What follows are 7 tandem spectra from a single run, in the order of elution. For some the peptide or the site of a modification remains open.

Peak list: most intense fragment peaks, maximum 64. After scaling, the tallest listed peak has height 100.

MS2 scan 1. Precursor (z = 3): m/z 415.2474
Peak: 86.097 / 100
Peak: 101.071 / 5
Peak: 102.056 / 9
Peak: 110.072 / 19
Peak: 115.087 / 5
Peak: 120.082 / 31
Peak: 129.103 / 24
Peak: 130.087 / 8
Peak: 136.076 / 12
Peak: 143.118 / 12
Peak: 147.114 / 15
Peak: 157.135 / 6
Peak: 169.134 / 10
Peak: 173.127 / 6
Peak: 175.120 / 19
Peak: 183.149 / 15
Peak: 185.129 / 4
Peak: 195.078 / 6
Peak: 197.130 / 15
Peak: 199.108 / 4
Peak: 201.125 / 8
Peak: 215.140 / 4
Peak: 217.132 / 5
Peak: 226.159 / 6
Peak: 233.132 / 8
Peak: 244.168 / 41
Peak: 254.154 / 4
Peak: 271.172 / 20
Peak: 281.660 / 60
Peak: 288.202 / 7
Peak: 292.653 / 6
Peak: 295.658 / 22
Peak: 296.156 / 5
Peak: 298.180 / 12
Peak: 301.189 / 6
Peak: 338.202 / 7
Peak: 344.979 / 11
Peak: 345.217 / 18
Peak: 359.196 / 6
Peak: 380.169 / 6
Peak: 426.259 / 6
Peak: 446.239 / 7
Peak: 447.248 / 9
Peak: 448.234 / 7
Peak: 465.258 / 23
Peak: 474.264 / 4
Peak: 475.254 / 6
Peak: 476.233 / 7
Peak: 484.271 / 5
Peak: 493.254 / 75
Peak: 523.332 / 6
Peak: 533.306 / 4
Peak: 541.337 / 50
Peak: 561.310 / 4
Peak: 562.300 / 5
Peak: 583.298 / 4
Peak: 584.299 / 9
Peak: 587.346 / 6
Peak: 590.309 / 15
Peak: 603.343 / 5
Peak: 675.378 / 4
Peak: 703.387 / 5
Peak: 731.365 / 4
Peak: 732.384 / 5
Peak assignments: imm. L/I 86.097, imm. Q 101.071, imm. H 110.072, y1-H2O+ 129.103, y1-NH3+ 130.087, y1+ 147.114, int. PV-CO 169.134, int. VT-CO 173.127, int. PV 197.130, int. TP 199.108, int. VT 201.125, y2+ 244.168, y5++ 271.172, b5++ 295.658, int. PVT 298.180, y3+ 345.217, b3+ 380.169, a4+ 465.258, b4-NH3+ 476.233, b4+ 493.254, y5-H2O+ 523.332, y5+ 541.337, b5+ 590.309, b6+ 703.387
Leading candidate: [+57.0215]-QHGIPIPVTPK
Estimated confidence: 50%
Alternatives: QH[+57.0215]GIPIPVTPK, probability 25%
Localization is not certain.

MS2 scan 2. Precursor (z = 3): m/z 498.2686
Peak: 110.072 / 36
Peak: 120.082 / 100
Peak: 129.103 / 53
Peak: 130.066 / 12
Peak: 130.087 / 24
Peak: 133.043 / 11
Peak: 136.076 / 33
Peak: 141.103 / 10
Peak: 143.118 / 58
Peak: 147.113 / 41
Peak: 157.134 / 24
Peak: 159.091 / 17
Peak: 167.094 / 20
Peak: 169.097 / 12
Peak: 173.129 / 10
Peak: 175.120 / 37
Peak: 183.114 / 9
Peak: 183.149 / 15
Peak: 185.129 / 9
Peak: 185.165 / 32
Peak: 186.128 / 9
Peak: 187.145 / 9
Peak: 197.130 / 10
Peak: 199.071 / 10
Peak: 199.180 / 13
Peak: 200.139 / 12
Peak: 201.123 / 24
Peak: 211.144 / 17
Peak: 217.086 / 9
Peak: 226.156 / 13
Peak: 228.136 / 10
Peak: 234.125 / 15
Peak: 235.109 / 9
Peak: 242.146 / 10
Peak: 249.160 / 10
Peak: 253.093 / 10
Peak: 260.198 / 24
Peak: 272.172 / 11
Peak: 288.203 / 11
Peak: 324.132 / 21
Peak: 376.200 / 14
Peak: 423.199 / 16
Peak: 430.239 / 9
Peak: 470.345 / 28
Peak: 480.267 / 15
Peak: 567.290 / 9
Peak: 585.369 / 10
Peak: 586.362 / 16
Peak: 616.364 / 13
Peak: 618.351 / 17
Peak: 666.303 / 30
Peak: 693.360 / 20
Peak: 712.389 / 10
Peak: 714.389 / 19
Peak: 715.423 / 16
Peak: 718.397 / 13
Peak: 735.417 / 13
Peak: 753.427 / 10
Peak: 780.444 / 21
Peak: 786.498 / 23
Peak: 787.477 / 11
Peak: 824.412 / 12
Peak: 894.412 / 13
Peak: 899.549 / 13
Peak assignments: imm. H 110.072, a1+ 129.103, y1-NH3+ 130.087, y1+ 147.113, imm. W 159.091, y3++ 187.145, y2+ 260.198, b3+ 423.199, b5+ 666.303, b7+ 894.412
Leading candidate: [+57.0215]-VEHWGLDEPLLK
Estimated confidence: 45%
Alternatives: VEH[+57.0215]WGLDEPLLK, probability 25%
Localization is not certain.

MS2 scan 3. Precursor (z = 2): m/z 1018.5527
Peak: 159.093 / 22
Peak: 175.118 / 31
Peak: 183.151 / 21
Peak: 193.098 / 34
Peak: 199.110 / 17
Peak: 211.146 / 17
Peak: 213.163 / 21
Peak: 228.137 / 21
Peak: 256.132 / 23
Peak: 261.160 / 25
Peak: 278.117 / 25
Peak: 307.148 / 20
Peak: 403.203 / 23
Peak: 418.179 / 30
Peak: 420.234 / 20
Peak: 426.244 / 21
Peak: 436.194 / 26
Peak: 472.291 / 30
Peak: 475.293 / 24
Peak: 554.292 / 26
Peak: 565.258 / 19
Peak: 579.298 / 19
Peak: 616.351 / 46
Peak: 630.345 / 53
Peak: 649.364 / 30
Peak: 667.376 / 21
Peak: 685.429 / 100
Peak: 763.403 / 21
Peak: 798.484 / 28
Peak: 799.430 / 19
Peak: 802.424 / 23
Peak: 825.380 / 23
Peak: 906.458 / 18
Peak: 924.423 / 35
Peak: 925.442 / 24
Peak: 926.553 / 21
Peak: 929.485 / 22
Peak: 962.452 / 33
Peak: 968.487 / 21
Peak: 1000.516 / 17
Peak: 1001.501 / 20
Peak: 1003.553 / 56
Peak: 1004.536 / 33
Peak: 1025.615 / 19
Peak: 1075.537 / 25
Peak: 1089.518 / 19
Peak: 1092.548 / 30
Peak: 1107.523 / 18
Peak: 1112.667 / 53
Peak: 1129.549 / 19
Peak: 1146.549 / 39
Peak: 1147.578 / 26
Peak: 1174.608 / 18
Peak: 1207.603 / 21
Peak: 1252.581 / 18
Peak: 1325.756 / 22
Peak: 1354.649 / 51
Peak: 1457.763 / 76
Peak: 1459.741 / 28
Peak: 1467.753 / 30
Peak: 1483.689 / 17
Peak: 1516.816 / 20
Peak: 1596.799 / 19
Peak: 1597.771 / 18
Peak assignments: a1+ 193.098, y2+ 261.160, b2+ 278.117, b4-H2O+ 418.179, y4+ 475.293, y6+ 685.429, b8+ 924.423, y8+ 926.553, y9+ 1025.615, y10+ 1112.667, y12+ 1325.756
Leading candidate: [+57.0215]-YGGTFQNVSVQLPITLNK
Estimated confidence: 35%

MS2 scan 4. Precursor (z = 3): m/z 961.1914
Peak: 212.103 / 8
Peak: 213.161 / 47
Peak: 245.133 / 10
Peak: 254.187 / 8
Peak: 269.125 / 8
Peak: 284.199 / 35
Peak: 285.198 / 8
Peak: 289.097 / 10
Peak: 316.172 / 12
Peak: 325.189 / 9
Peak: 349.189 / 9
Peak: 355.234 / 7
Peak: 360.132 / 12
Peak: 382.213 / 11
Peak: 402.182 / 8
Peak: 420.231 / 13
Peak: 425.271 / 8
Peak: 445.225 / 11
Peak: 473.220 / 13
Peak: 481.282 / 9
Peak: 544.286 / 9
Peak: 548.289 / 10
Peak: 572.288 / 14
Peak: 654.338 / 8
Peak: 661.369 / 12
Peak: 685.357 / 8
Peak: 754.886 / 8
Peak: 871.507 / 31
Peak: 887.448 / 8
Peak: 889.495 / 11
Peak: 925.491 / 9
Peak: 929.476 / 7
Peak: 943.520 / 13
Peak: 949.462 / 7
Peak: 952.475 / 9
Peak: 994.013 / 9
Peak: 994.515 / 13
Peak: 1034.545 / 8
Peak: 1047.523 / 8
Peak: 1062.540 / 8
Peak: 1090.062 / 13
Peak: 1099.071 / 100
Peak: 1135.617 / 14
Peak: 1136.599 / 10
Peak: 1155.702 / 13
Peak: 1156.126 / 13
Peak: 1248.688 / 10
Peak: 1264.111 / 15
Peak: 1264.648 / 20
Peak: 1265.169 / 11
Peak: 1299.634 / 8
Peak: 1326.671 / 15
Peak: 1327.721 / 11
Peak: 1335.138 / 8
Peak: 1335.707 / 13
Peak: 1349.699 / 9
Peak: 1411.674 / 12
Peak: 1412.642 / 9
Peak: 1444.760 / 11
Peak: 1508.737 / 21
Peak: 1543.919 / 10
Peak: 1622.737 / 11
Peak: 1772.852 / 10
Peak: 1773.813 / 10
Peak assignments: b2+ 213.161, b3+ 284.199, int. AGC[+57.0215] 289.097, y3+ 349.189, b4+ 355.234, int. AAGC[+57.0215] 360.132, int. AGC[+57.0215]I 402.182, y4+ 420.231, a6+ 544.286, y5+ 548.289, b6+ 572.288, y6+ 661.369, b7+ 685.357, y8+ 871.507, y18++ 994.013, y18++ iso1 994.515, y20-H2O++ 1090.062, y20++ 1099.071, y10+ 1135.617, y11+ 1248.688, y25-NH3++ 1326.671
Leading candidate: IVAAGC[+57.0215]IPLTLGGDH[+57.0215]TITYPILQAMAK
Estimated confidence: 70%
Alternatives: IVAAGC[+57.0215]IPLTLGGD[+57.0215]HTITYPILQAMAK, probability 5%
Localization is not certain.

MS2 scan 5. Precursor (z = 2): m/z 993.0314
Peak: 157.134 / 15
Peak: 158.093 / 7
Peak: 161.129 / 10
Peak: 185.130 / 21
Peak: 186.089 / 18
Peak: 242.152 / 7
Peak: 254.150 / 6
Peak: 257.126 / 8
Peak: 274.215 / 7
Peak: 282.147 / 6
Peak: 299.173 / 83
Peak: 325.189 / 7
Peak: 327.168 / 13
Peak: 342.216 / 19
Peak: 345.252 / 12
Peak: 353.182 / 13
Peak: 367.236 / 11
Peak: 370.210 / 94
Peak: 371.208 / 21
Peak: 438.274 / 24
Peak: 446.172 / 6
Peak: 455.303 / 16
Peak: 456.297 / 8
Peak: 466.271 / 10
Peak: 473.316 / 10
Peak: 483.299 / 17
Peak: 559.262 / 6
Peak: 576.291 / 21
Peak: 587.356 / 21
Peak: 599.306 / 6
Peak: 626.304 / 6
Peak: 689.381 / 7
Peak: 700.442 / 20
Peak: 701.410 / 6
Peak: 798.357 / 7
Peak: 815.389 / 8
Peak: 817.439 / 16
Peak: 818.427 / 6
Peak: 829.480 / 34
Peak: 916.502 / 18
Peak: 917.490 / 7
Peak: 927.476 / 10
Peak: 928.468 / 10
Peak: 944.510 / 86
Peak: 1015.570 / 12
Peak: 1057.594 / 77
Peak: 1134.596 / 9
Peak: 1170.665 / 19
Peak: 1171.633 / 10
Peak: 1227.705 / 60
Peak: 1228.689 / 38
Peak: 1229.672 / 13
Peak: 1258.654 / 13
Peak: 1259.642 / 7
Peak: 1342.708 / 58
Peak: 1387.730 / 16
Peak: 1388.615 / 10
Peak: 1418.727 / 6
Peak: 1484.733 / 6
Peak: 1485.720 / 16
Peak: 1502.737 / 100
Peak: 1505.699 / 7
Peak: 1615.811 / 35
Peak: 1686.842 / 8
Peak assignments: no assignments
Leading candidate: not identified

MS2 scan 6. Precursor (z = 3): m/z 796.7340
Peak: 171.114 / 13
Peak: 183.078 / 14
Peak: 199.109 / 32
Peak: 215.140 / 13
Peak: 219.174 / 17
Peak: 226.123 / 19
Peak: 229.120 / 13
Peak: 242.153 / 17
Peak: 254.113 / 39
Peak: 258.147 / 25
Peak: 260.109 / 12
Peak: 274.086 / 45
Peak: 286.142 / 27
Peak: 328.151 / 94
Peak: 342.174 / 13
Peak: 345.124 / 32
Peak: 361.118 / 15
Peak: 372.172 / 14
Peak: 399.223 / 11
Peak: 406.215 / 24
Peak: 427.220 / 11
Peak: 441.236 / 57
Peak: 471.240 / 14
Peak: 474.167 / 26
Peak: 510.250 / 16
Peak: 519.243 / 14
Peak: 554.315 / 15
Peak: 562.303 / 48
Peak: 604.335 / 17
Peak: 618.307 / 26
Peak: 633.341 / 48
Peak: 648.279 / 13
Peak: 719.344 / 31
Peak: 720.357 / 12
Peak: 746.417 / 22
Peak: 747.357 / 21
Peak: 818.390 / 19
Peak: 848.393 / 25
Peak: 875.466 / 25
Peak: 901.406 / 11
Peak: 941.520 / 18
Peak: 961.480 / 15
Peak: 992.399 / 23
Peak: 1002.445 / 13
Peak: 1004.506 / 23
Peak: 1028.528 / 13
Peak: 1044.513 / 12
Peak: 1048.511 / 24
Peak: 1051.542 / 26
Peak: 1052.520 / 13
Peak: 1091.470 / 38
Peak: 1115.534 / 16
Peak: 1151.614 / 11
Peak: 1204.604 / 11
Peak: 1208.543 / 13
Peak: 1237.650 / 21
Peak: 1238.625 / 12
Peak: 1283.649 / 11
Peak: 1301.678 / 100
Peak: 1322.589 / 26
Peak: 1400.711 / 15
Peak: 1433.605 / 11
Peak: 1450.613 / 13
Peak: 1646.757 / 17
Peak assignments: a2+ 171.114, b2+ 199.109, y2-H2O+ 258.147, b3+ 328.151, int. VQN 342.174, int. LLGD 399.223, b4+ 441.236, b5+ 554.315, y5+ 604.335, y6+ 719.344, y7+ 848.393, y8+ 961.480, y9+ 1048.511, y10+ 1208.543, y11+ 1322.589, y12-NH3+ 1433.605
Leading candidate: [+27.9949]-AVELLGDIVQNC[+57.0215]SLEDSQIEK
Estimated confidence: 90%

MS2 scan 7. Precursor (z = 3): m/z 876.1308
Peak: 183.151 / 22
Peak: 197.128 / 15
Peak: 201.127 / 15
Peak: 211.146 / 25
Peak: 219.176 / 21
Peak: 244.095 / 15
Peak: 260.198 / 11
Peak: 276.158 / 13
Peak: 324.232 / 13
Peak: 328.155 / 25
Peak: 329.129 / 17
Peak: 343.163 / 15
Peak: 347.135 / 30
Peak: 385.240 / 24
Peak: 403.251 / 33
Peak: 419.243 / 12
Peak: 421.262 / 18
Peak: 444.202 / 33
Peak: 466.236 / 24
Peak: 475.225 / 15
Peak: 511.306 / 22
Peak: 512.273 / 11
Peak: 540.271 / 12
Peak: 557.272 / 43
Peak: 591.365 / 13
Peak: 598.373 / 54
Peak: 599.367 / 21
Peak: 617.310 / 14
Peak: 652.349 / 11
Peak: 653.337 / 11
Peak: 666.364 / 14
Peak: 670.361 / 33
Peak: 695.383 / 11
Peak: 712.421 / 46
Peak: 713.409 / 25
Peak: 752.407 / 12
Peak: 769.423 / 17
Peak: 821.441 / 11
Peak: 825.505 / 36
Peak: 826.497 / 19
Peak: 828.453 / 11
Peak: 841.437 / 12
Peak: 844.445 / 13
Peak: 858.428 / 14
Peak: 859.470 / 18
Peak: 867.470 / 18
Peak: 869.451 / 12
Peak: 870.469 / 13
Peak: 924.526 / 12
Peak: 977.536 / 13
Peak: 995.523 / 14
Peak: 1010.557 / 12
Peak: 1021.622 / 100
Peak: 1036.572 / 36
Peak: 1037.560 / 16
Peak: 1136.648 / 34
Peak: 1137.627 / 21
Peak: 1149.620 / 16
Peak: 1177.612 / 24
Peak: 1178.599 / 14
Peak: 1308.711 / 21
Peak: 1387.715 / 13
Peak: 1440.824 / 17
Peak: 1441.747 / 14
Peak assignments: int. PLL 324.232, b3-H2O+ 329.129, int. VQD 343.163, b3+ 347.135, int. YDPV 475.225, y9++ 511.306, b5+ 557.272, y5+ 598.373, b6-H2O+ 652.349, b6-NH3+ 653.337, b6+ 670.361, y6-NH3+ 695.383, y6+ 712.421, b7-NH3+ 752.407, b7+ 769.423, y7+ 825.505, prec-NH3+++ 870.469, y9+ 1021.622, y10+ 1136.648
Leading candidate: [+27.9949]-FGNPLLVQDVESYDPVLNPVLNR
Estimated confidence: 35%

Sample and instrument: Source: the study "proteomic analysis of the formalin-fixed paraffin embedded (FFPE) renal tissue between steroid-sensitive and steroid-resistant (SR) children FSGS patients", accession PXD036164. The sample was taken from Homo sapiens. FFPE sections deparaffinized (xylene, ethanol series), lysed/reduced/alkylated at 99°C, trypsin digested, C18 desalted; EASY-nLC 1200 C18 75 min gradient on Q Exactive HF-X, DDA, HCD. Conditions of this sample: material: kidney biopsy, formalin-fixed paraffin-embedded; clinical group: focal segmental glomerulosclerosis (children). Peptides were generated by digestion with trypsin. These are HCD spectra.